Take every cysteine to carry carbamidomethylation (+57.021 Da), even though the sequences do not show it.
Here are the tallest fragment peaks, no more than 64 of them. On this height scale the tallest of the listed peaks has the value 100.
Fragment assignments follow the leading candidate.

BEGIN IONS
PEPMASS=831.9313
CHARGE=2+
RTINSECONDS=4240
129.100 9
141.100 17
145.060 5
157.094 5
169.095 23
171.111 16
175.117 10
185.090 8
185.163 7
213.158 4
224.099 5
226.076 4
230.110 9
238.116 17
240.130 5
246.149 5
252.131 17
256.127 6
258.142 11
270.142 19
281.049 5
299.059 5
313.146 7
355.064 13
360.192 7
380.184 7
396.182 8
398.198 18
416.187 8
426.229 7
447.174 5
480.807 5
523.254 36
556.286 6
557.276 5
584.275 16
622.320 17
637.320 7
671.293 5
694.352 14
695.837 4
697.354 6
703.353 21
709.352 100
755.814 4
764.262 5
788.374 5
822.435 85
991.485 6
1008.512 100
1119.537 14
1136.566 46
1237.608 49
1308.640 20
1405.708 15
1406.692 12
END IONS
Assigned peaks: y1 +R = 175.117; y2 +A = 246.149; y3 +N = 360.192; y4 +Y = 523.254; y5 +V = 622.320; y6 +S = 709.352; y7 +I = 822.435; y8 +W = 1008.512; y9 +Q = 1136.566; y10 +T = 1237.608; y11 +A = 1308.640; y12 +P = 1405.708; y12++ = 703.353; b2 +IG = 171.111; b3 +S = 258.142; b5 +PA = 426.229; y8-NH3 = 991.485; y9-NH3 = 1119.537; y12-H2O++ = 694.352; b3-H2O = 240.130; b7-H2O = 637.320; internal PA-CO = 141.100; internal GS = 145.060; internal SP-CO = 157.094; internal PA = 169.095; internal SP = 185.090; internal TQ = 230.110; internal SPA-H2O = 238.116; internal PAT-H2O = 252.131; internal SPA = 256.127; internal PAT = 270.142; internal GSPA = 313.146; internal PATQ = 398.198; internal TQW = 416.187; internal PATQW = 584.275; internal PATQWI = 697.354
Best hit: IGSPATQWISVYNAR (99%)
Modifications: none
Elemental formula: C75H115N21O22
Theoretical neutral mass: 1661.8526 Da
Precursor error: -2.7 ppm
Explained intensity: 86%
Backbone bonds with an ion: 13 of 14
Observed mass: 1661.848 Da

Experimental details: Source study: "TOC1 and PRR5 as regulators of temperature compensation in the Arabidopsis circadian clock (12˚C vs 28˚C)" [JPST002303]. organism=Arabidopsis thaliana. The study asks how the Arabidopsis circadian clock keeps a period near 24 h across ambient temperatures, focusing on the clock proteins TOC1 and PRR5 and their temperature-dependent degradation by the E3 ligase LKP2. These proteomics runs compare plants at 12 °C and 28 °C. The protease used was trypsin. The peptide ions were fragmented by HCD; the mass spectrometer was Orbitrap Exploris 480.